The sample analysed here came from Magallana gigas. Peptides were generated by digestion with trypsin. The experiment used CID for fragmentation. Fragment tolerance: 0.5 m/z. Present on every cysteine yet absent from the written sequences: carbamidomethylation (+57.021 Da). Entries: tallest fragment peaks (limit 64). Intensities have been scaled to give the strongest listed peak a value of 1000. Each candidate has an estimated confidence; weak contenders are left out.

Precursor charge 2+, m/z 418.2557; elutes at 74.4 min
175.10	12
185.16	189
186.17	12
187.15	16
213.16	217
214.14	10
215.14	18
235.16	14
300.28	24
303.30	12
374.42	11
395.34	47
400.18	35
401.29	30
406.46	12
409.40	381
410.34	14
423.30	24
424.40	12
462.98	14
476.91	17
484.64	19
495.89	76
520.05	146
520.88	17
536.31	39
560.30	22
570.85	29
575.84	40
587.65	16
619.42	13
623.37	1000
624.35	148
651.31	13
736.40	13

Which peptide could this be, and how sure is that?
VISIFTR
Match probability: 0.99

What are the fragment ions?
[(623.37, "y5"), (409.40, "precursor-18(2+)"), (213.16, "b2"), (185.16, "a2"), (624.35, "y5 iso1"), (395.34, "b4-18"), (536.31, "y4"), (423.30, "y3"), (300.28, "b3"), (560.30, "b5")]

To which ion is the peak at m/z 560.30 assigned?
m/z 560.30 represents b5, namely the first 5 residues (VISIF), charge 1+.

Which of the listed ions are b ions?
b2, b3 and b5.